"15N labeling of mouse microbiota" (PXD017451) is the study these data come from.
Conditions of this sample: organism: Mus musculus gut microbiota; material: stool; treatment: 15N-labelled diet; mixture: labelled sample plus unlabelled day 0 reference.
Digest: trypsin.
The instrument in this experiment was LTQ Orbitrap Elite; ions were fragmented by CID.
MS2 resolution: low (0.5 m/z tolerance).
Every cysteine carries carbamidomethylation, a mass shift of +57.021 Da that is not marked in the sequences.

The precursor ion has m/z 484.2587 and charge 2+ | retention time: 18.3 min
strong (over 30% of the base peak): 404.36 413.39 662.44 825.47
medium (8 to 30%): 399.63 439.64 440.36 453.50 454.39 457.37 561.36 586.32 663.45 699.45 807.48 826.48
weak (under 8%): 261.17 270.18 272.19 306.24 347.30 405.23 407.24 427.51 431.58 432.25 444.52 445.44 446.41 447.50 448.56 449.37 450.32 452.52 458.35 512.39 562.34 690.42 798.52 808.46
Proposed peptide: FTGTDVTVK 60%
Neutral mass: 966.503 Da
Annotation: 306.24 (b3), 347.30 (y3), 407.24 (b4), 561.36 (y5), 562.34 (y5 isotope), 662.44 (y6), 663.45 (y6 isotope)